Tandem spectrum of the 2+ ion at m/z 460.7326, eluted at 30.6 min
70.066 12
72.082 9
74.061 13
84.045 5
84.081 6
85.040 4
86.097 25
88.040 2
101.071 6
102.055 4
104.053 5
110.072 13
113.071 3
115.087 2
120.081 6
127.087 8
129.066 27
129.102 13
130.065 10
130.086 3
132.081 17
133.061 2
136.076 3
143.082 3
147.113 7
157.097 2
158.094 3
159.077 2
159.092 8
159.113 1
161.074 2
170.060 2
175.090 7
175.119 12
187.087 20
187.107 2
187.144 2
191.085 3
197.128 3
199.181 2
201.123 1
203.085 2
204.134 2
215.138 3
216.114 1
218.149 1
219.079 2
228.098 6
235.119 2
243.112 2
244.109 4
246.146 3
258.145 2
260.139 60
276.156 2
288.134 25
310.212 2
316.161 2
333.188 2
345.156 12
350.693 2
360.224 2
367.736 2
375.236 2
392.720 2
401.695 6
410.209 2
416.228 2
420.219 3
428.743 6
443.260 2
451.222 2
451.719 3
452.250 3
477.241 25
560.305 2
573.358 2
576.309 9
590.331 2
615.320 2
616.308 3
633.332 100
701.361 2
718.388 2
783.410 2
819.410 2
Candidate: TWGVGSSAR 99%
Modifications: none
Formula: C39H61N13O13
Calculated mass: 919.4512 Da
Explained intensity: 53%
Peak assignments: 72.082 = immonium V, 74.061 = a1, 129.102 = internal-GV-28, 157.097 = internal-GV, 158.094 = y1-17, 159.077 = internal-SA, 159.092 = immonium W, 175.119 = y1, 216.114 = internal-WG-28, 244.109 = internal-WG, 260.139 = a2, 288.134 = b2, 316.161 = y3-17, 333.188 = y3, 345.156 = b3, 401.695 = y8-17^2, 410.209 = y8^2, 420.219 = y4, 477.241 = y5, 576.309 = y6, 615.320 = y7-18, 616.308 = y7-17, 633.332 = y7, 819.410 = y8

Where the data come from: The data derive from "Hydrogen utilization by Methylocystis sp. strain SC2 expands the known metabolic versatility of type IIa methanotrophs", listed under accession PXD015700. Source species: Methylocystis hydrogenophila. Proteolysis: trypsin. Mass spectrometer used: Q Exactive.